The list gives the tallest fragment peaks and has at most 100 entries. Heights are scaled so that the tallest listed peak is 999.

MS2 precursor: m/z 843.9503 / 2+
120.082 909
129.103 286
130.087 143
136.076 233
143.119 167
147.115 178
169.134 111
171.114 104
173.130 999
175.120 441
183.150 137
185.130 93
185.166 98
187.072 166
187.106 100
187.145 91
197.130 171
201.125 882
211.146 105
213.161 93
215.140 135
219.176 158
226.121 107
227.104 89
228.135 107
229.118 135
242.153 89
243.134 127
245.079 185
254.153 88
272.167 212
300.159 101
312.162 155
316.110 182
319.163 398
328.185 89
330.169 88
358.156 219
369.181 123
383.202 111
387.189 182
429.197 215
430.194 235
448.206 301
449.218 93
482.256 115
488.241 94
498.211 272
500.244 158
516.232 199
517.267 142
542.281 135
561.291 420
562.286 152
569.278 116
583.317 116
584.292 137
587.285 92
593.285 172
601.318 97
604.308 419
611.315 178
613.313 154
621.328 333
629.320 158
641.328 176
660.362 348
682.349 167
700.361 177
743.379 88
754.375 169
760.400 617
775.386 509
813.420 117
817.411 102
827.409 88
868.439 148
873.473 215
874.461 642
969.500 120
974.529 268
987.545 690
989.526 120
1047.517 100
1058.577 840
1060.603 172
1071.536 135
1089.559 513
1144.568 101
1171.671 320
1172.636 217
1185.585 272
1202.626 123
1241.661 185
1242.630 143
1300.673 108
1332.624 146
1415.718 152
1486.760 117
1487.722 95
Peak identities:
y(1) +K 147.115
y(2) +D[Carbamidomethyl] 319.163
y(3) +E 448.206
y(4) +L 561.291
y(5) +V 660.362
y(6) +D 775.386
y(7) +V 874.461
y(8) +L 987.545
y(9) +A 1058.577
y(10) +L 1171.671
y(12) +DE 1415.718
y(13) +A 1486.760
b(2) +SL 201.125
b(3) +A 272.167
b(4) +D 387.189
b(5) +E 516.232
b(6) +L 629.320
b(7) +A 700.361
y(1)-H2O 129.103
y(1)-NH3 130.087
y(3)-H2O 430.194
b(3)-H2O 254.153
b(4)-H2O 369.181
b(5)-H2O 498.211
b(6)-H2O 611.315
b(7)-H2O 682.349
a(2) 173.130
a(5) 488.241
int LA 185.130
int LV-CO 185.166
int AD 187.072
int LV 213.161
int EL-CO 215.140
int EL 243.134
int DE 245.079
int LAD 300.159
Candidate: SLADELALVDVLED[Carbamidomethyl]K, probability 85%
Molecular formula: C73H123N17O28
Share of listed intensity explained: 48%
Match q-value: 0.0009
Observed mass: 1685.886 Da
Residues whose order the peaks leave open: S1-L2

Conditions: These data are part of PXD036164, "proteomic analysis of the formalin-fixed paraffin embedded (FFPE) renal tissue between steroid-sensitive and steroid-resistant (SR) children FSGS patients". In terms of species, the sample is from Homo sapiens. Digestion enzyme: trypsin. Fragment spectra were generated by HCD and measured on Q Exactive HF.